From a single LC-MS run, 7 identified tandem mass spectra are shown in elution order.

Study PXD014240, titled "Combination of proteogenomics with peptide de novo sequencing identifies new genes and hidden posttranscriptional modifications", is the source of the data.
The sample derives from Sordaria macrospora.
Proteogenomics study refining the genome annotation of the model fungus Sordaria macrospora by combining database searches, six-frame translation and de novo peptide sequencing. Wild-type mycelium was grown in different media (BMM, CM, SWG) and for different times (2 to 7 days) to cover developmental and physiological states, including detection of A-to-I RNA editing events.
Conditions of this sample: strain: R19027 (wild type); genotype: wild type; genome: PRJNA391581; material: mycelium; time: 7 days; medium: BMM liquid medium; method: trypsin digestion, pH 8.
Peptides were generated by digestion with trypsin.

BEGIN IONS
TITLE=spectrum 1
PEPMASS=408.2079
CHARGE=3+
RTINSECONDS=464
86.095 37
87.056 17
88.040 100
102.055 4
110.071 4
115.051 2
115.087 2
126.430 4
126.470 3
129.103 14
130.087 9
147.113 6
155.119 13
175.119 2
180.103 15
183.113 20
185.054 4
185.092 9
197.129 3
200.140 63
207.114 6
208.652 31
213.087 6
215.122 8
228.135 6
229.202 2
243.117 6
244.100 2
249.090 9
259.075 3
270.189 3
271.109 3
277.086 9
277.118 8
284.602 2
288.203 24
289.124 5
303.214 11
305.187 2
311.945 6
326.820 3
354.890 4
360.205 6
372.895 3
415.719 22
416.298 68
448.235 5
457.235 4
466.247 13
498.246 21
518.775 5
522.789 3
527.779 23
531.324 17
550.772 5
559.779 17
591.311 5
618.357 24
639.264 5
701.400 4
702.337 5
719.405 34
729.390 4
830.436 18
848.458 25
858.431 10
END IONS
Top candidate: NLM[Oxidation]ETSDIRK (firm, 99%)
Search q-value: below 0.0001
Annotation:
147.113  y1
303.214  y2
416.298  y3
208.652  y3++
531.324  y4
618.357  y5
719.405  y6
360.205  y6++
498.246  y8++
228.135  b2
129.103  y1-H2O
130.087  y1-NH3
701.400  y6-H2O
830.436  y7-H2O
415.719  y7-H2O++
466.247  y8-CH4SO++
87.056  a1
200.140  a2
249.090  M[Oxidation]E-CO internal
259.075  M[Oxidation]E-H2O internal
277.086  M[Oxidation]E internal
86.095  imm. L/I
88.040  imm. D
102.055  imm. E

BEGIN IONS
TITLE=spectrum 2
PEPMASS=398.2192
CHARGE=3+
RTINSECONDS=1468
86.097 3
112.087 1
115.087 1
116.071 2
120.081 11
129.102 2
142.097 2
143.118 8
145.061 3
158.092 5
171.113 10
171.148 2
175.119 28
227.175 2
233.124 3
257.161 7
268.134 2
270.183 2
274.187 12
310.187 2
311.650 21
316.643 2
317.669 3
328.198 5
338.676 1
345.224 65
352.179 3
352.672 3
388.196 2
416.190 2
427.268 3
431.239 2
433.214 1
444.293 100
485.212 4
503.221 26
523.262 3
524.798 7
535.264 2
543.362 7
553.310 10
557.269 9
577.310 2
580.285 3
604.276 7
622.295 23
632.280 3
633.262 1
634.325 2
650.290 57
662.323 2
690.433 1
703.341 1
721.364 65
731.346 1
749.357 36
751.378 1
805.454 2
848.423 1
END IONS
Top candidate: SGSRDFVVAVR (firm, 99%)
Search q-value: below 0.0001
Annotation:
175.119  y1
274.187  y2
345.224  y3
444.293  y4
543.362  y5
690.433  y6
805.454  y7
524.798  y9++
553.310  y10++
145.061  b2
388.196  b4
503.221  b5
650.290  b6
749.357  b7
848.423  b8
158.092  y1-NH3
257.161  y2-NH3
328.198  y3-NH3
427.268  y4-NH3
485.212  b5-H2O
632.280  b6-H2O
633.262  b6-NH3
316.643  b6-H2O++
731.346  b7-H2O
622.295  a6
721.364  a7
143.118  VA-CO internal
171.113  VA internal
270.183  VVA internal
416.190  GSRD internal
112.087  imm. R-NH3
120.081  imm. F

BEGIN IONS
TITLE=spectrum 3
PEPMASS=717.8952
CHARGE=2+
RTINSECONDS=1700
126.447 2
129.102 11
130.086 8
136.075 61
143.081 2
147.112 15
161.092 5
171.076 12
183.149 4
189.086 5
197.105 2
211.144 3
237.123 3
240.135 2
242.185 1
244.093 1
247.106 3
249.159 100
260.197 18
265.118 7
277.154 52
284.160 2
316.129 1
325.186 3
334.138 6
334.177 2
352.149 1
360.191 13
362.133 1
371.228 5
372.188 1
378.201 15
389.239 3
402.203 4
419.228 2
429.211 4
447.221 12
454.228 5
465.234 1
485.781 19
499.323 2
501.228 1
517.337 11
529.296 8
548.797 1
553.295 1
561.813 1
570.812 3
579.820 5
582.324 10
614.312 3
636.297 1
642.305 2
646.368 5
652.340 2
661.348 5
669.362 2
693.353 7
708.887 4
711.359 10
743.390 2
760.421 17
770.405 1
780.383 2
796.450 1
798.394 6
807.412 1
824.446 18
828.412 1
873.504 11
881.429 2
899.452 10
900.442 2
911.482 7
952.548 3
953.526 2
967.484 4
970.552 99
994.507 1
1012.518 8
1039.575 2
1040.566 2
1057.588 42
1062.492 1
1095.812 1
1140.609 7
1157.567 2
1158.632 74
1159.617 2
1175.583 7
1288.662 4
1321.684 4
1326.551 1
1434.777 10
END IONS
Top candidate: LYTSPLNEKEIK (firm, 99%)
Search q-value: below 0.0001
Annotation:
147.112  y1
260.197  y2
389.239  y3
517.337  y4
646.368  y5
760.421  y6
873.504  y7
970.552  y8
485.781  y8++
1057.588  y9
529.296  y9++
1158.632  y10
579.820  y10++
1321.684  y11
661.348  y11++
277.154  b2
378.201  b3
465.234  b4
1175.583  b10
1288.662  b11
129.102  y1-H2O
130.086  y1-NH3
242.185  y2-H2O
371.228  y3-H2O
499.323  y4-H2O
743.390  y6-NH3
952.548  y8-H2O
953.526  y8-NH3
1039.575  y9-H2O
1040.566  y9-NH3
1140.609  y10-H2O
570.812  y10-H2O++
652.340  y11-H2O++
360.191  b3-H2O
447.221  b4-H2O
900.442  b8-H2O
1157.567  b10-H2O
249.159  a2
708.887  p-H2O++
1434.777  p
161.092  TS-CO internal
171.076  TS-H2O internal
183.149  PL-CO internal
189.086  TS internal
211.144  PL internal
237.123  YT-CO internal
244.093  NE internal
247.106  YT-H2O internal
265.118  YT internal
325.186  PLN internal
334.138  YTS-H2O internal
352.149  YTS internal
372.188  NEK internal
454.228  PLNE internal
501.228  NEKE internal
582.324  PLNEK internal
136.075  imm. Y

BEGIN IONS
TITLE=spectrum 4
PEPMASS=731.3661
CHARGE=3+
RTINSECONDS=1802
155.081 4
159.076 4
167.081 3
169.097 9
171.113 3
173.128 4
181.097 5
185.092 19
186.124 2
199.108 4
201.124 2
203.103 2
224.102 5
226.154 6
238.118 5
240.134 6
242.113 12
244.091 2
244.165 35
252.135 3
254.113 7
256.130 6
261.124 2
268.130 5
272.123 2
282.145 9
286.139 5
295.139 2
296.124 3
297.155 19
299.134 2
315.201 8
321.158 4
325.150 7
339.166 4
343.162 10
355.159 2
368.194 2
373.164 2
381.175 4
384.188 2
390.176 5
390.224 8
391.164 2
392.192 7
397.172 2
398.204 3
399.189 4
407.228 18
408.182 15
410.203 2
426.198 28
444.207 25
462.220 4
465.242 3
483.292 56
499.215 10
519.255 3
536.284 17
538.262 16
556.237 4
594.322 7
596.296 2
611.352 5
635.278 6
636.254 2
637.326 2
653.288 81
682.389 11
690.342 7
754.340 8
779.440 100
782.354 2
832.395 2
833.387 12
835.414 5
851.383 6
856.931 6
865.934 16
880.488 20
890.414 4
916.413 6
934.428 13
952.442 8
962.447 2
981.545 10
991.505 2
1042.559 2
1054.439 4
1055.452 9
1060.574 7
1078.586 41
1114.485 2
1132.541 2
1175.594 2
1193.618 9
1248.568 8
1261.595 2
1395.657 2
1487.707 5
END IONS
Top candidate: ASTTTPGPSAQDPTTPAQPAAPK (firm, 99%)
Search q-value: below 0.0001
Annotation:
244.165  y2
315.201  y3
483.292  y5
611.352  y6
682.389  y7
779.440  y8
390.224  y8++
880.488  y9
981.545  y10
1078.586  y11
1193.618  y12
865.934  y18++
159.076  b2
462.220  b5
226.154  y2-H2O
594.322  y6-NH3
1060.574  y11-H2O
1175.594  y12-H2O
856.931  y18-H2O++
242.113  b3-H2O
343.162  b4-H2O
444.207  b5-H2O
155.081  PG internal
167.081  PS-H2O internal
169.097  PA internal
171.113  TP-CO internal
181.097  TP-H2O internal
185.092  PS internal
199.108  TP internal
203.103  TT internal
238.118  TPG-H2O internal
240.134  PAA internal
244.091  QD internal
252.135  PGP internal
256.130  TPG internal
297.155  PAQ internal
339.166  PGPS internal
368.194  AQPA internal
384.188  PSAQ internal
398.204  TPAQ internal
410.203  PGPSA internal
465.242  PAQPA internal
499.215  PSAQD internal
536.284  PAQPAA internal
538.262  PGPSAQ internal

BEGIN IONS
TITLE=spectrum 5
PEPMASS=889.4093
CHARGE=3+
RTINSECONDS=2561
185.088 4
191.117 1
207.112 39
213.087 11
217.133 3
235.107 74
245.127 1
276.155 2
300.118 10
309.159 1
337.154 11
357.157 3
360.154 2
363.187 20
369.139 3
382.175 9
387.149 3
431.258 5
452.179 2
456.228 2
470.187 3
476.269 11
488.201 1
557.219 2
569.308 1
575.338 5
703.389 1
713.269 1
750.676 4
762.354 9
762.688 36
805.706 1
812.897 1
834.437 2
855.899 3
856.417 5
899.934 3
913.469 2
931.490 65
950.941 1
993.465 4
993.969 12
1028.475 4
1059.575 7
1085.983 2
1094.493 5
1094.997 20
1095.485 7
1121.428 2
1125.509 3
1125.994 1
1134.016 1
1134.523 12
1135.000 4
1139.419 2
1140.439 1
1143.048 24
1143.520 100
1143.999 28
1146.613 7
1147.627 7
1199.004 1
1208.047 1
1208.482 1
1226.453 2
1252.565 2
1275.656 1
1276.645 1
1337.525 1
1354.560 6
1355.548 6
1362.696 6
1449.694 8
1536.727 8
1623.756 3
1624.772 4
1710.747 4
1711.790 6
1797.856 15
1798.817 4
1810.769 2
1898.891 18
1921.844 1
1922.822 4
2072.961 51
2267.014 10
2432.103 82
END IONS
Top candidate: YAFPDSSTSSSSSSESKPMQVISEK (firm, 99%)
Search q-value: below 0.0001
Annotation:
276.155  y2
363.187  y3
476.269  y4
575.338  y5
703.389  y6
834.437  y7
931.490  y8
1059.575  y9
1146.613  y10
1275.656  y11
1362.696  y12
1797.856  y17
1898.891  y18
993.465  y19++
2072.961  y20
1094.493  y21++
762.354  y22+++
2432.103  y23
235.107  b2
382.175  b3
913.469  y8-H2O
1028.475  y20-NH3++
1085.983  y21-NH3++
2267.014  y22-H2O
1134.016  y22-H2O++
1208.047  y23-NH3++
1143.520  b22-H2O++
1143.999  b22-NH3++
207.112  a2
213.087  PD internal
217.133  FP-CO internal
245.127  FP internal
300.118  PDS internal
357.157  PMQ internal
360.154  FPD internal
387.149  PDSS internal
456.228  PMQV internal
569.308  PMQVI internal

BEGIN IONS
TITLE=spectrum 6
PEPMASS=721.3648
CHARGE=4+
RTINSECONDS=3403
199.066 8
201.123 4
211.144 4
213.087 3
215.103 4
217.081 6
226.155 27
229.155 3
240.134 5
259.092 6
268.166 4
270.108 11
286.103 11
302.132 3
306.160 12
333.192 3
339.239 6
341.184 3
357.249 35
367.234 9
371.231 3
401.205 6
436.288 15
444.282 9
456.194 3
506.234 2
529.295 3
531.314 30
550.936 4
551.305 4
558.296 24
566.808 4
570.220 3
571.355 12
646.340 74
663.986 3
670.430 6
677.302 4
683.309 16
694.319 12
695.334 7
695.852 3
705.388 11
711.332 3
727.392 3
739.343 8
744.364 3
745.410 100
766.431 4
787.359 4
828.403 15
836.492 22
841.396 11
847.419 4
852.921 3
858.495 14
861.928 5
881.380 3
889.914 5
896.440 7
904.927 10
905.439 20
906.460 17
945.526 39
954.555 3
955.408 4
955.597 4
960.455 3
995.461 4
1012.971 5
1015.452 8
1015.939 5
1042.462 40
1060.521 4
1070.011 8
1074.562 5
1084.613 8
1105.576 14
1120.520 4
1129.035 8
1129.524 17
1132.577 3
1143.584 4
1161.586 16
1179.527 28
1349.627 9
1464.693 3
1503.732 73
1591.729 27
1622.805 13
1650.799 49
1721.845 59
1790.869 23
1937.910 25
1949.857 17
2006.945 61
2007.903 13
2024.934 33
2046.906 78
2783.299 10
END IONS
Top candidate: KELGTYGNLRPC[Carbamidomethyl]NFASESLVDSSPLK (firm, 99%)
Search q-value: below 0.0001
Annotation:
357.249  y3
444.282  y4
531.314  y5
646.340  y6
745.410  y7
858.495  y8
945.526  y9
1074.562  y10
1161.586  y11
371.231  b3
529.295  b5
566.808  b10++
1503.732  b13
1650.799  b14
550.936  b14+++
1721.845  b15
904.927  b16++
1937.910  b17
2024.934  b18
1012.971  b18++
339.239  y3-H2O
727.392  y7-H2O
1143.584  y11-H2O
240.134  b2-H2O
558.296  b10-NH3++
852.921  b15-NH3++
1790.869  b16-H2O
896.440  b16-NH3++
960.455  b17-H2O++
2006.945  b18-H2O
2007.903  b18-NH3
1060.521  b19-H2O++
1622.805  a14
201.123  SL internal
211.144  PL internal
215.103  VD internal
217.081  SE internal
302.132  VDS internal
401.205  ELGT internal

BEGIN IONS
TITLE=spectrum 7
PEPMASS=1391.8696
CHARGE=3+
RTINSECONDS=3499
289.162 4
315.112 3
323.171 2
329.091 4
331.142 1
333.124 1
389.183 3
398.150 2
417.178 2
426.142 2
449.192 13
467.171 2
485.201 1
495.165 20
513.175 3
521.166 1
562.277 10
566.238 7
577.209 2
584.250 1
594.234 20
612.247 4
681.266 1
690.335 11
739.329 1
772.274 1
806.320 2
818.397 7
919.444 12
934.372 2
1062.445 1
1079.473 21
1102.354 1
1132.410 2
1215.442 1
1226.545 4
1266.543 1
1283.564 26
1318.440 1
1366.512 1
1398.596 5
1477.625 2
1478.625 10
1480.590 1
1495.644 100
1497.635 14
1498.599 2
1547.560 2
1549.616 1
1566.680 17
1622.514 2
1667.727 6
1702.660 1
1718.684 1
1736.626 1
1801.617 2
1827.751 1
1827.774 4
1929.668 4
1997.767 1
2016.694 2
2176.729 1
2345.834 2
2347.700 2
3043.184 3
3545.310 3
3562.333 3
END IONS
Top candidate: [Gln->pyro-Glu]-QC[Carbamidomethyl]GPSVC[Carbamidomethyl]SGDTPHC[Carbamidomethyl]C[Carbamidomethyl]NESC[Carbamidomethyl]GIC[Carbamidomethyl]TAPDGFC[Carbamidomethyl]TQQLC[Carbamidomethyl]NR (firm, 99%)
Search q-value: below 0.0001
Annotation:
289.162  y2
449.192  y3
562.277  y4
690.335  y5
818.397  y6
919.444  y7
1079.473  y8
1226.545  y9
1283.564  y10
1398.596  y11
1495.644  y12
1566.680  y13
1667.727  y14
1827.751  y15
3562.333  y30
329.091  b3
426.142  b4
513.175  b5
612.247  b6
772.274  b7
1132.410  b11
1366.512  b13
1929.668  b17
2016.694  b18
2176.729  b19
1062.445  y8-NH3
1266.543  y10-NH3
1477.625  y12-H2O
1478.625  y12-NH3
739.329  y12-H2O++
3545.310  y30-NH3
495.165  b5-H2O
594.234  b6-H2O
398.150  a4
584.250  a6
315.112  C[Carbamidomethyl]GP internal
331.142  C[Carbamidomethyl]GI internal
333.124  C[Carbamidomethyl]TA internal
417.178  PDGF internal
577.209  PDGFC[Carbamidomethyl] internal